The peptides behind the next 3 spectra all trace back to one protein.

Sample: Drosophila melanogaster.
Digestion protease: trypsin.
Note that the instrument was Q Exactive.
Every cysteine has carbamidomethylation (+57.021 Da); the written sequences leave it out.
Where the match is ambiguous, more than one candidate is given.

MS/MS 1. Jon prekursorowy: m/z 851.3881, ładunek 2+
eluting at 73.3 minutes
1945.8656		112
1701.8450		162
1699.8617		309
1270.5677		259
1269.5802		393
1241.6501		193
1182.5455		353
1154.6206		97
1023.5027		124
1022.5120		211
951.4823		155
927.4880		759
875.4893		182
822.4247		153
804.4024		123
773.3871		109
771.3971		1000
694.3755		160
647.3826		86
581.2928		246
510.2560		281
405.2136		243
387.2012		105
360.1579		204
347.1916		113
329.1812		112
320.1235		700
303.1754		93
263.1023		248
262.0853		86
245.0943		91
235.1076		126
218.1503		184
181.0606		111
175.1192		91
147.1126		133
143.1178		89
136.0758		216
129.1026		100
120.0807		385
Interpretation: FDGLSCAEQLAYEAK (90%)
What each peak is:
147.11	y1+
218.15	y2+
347.19	y3+
510.26	y4+
581.29	y5+
694.38	y6+
951.48	y8+
1022.51	y9+
1182.55	y10+
1269.58	y11+
263.10	b2+
320.12	b3+
129.10	y1-H2O+
329.18	y3-H2O+
245.09	b2-H2O+
235.11	a2+
120.08	immonium F
136.08	immonium Y
Probably co-isolated: LMDVSNLGVPEIEQR, charge 2, m/z 850.44; its peaks: y1+ 175.12, y2+ 303.18, b3+ 360.16, y6+ 771.40, b7+ 773.39, y8+ 927.49, y10+ 1154.62, y11+ 1241.65

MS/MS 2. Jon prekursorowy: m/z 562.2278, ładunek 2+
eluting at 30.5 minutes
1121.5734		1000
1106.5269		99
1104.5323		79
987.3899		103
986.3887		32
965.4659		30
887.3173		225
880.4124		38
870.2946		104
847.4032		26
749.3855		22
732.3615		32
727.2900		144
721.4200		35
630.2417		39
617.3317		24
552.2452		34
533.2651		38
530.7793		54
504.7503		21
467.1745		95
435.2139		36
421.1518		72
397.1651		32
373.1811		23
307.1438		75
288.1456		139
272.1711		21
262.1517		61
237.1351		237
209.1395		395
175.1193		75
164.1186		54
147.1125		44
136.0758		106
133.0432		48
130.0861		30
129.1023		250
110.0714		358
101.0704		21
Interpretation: HVCPYCCK (99%)
What each peak is:
147.11	y1+
307.14	y2+
467.17	y3+
630.24	y4+
727.29	y5+
887.32	y6+
986.39	y7+
237.14	b2+
397.17	b3+
129.10	y1-H2O+
130.09	y1-NH3+
870.29	y6-NH3+
209.14	a2+
421.15	internal-CPY
110.07	immonium H
133.04	immonium C(cam)
136.08	immonium Y

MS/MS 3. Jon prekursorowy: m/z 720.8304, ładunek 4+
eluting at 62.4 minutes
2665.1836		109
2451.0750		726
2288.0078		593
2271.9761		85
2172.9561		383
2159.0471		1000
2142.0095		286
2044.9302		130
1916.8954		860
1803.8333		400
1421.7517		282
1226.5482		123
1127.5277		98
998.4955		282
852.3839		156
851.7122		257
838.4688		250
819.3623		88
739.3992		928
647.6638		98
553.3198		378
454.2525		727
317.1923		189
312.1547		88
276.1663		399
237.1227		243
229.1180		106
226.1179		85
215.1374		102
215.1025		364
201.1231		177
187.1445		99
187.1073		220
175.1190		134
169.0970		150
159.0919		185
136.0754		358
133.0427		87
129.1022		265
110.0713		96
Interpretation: VDLTYDEQGRPSYNDECVWVHAAR (99%)
What each peak is:
175.12	y1+
317.19	y3+
454.25	y4+
553.32	y5+
739.40	y6+
838.47	y7+
998.50	y8+
852.38	y14++
1916.90	y16+
2044.93	y17+
1226.55	y20++
851.71	y21+++
215.10	b2+
2271.98	y19-NH3+
187.11	a2+
187.14	internal-LT-CO
201.12	internal-DL-CO
215.14	internal-LT
229.12	internal-DL
110.07	immonium H
133.04	immonium C(cam)
136.08	immonium Y
159.09	immonium W

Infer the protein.
LP03867p (Dmel\CG3517, Q9VDW9).

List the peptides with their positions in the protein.
VDLTYDEQGRPSYNDECVWVHAAR (142-165), FDGLSCAEQLAYEAK (174-188), HVCPYCCK (242-249).

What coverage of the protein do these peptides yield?
In residues: 47 of 382, or 12%.